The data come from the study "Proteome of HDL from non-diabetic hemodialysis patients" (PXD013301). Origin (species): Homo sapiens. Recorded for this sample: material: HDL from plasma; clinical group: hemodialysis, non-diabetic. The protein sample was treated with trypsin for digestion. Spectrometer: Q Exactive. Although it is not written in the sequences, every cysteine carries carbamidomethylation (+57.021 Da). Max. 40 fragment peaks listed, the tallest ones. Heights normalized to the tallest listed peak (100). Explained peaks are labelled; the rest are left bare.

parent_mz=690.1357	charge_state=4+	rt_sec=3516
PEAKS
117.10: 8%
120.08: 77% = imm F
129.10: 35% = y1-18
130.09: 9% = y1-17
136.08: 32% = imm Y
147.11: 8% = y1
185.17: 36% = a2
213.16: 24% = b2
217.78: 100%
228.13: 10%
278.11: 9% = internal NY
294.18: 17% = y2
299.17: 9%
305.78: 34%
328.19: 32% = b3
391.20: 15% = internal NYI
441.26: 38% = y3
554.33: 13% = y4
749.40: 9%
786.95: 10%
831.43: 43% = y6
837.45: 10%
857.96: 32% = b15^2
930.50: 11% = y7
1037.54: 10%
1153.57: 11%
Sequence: IVDLVKELDRDTVFALVNYIFFK (fairly high, 90%)
PTMs: none; Formula: C132H205N29O35; Theoretical neutral mass: 2756.5153 Da; Bonds covered: 9 of 22; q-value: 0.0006; Protein's organism: Homo sapiens; Neutral mass: 2756.514 Da